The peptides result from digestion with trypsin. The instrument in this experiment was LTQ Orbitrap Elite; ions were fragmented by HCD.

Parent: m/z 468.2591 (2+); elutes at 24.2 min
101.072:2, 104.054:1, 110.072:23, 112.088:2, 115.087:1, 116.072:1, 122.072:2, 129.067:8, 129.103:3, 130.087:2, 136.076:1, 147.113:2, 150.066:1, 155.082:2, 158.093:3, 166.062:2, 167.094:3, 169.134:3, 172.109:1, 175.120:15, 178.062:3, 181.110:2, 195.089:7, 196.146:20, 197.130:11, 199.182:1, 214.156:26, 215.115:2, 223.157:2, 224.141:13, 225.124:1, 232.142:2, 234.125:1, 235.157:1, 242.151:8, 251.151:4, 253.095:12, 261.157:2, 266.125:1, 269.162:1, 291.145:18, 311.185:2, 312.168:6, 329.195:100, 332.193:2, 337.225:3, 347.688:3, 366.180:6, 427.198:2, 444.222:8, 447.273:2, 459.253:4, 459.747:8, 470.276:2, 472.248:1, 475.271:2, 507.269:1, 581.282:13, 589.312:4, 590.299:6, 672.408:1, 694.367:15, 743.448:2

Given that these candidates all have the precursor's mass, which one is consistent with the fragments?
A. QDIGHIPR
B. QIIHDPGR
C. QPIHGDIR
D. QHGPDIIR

Candidate B. Series b and y, matched ions: 1 for A, 9 for B, 1 for C and 2 for D.

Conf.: high
Peak assignments:
mz,ion
329.195,y3
214.156,a2
110.072,immonium H
291.145,y5++
694.367,y6
175.120,y1
581.282,y5
224.141,b2-H2O
253.095,internal HD
444.222,y4
242.151,b2
459.747,p-NH3++
590.299,b5-NH3
312.168,y3-NH3
366.180,internal IHD
589.312,b5-H2O
459.253,p-H2O++
251.151,internal IH
337.225,b3-H2O
347.688,y6++
158.093,y1-NH3
475.271,b4-NH3
101.072,a1
311.185,y3-H2O
215.115,y2-NH3
112.088,immonium R-NH3
427.198,y4-NH3
232.142,y2
223.157,internal IH-CO
155.082,internal PG
225.124,b2-NH3